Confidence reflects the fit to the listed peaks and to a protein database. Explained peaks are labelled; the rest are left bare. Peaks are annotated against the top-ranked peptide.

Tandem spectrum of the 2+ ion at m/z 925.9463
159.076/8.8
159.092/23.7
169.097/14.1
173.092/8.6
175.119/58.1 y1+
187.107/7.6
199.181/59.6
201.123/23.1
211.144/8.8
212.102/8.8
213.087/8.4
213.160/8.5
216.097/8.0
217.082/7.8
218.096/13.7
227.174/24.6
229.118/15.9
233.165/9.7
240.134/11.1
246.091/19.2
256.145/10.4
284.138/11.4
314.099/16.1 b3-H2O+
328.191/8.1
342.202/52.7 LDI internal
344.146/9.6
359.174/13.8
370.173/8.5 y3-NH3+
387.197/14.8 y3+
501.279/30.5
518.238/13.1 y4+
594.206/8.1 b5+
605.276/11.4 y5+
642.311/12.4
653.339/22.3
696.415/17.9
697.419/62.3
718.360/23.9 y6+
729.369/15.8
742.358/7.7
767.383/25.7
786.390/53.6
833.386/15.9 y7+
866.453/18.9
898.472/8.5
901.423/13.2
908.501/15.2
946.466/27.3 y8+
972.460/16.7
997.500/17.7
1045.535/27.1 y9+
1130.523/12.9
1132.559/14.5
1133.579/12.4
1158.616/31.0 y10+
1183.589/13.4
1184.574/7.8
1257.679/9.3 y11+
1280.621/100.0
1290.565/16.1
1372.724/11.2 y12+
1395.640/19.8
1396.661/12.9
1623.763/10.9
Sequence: DSEFDVLVLDISMPDR
Confidence: 0.99
Alternative assignments: n/a
Formula: C80H127N19O29S | Monoisotopic mass: 1849.8768 Da | Backbone bonds with an ion: 11 of 15 | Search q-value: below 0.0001 | From protein: Response regulator, NarL-family (Rmet_0090, Q1LSA0) | Observed mass: 1849.878 Da | Residues whose order the peaks leave open: D1-F4, P14-D15
Likely co-fragmented peptide: NMITGAAQMDGAILVC[Carbamidomethyl]SAADGPMPQTR, charge 3, m/z 926.10; its peaks: b2+ 246.09; b3+ 359.17; y4+ 501.28; y6+ 729.37; y7+ 786.39; y8+ 901.42; y9+ 972.46; y11+ 1130.52; y12+ 1290.57

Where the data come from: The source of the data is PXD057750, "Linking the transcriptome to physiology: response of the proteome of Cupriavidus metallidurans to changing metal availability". Origin (species): Cupriavidus metallidurans CH34. Sample details: medium: Tris-buffered mineral salt medium with sodium gluconate. Proteolytic enzyme: trypsin. Measured on Orbitrap Exploris 480 (HCD).